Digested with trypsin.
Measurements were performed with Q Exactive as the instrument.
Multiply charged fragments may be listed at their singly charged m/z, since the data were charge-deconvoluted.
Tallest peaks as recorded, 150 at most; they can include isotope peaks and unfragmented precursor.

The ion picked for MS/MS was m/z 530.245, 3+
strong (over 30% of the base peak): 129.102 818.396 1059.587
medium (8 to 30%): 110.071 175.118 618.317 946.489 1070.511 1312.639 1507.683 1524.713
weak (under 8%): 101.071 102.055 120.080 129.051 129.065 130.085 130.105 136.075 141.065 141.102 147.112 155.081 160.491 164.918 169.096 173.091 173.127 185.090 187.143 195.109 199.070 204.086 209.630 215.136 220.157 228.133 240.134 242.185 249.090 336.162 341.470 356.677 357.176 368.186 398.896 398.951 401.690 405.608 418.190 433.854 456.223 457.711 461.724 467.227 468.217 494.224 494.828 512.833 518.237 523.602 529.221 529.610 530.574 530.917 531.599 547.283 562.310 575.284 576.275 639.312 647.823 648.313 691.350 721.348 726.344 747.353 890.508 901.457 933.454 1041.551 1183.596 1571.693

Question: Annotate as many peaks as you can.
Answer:
* 101.071 = Imm-Q
* 102.055 = Imm-E
* 110.071 = Imm-H
* 175.118 = y1
* 249.090 = a2
* 401.690 = y6-NH3(2+)
* 467.227 = y7(2+)
* 562.310 = y4
* 647.823 = y10-H2O(2+)
* 648.313 = y10-NH3(2+)
* 691.350 = y5
* 721.348 = y11(2+)
* 933.454 = y7
* 1070.511 = y8
* 1183.596 = y9
* 1312.639 = y10

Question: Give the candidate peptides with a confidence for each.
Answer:
1. M(ox)EELHNQEMQKR, probability 99%

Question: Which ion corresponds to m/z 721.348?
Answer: m/z 721.348 = y11(2+); the last 11 residues (EELHNQEMQKR), charge 2+.

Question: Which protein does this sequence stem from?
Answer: Splicing factor, proline- and glutamine-rich (SFPQ, P23246), residues 549 to 560.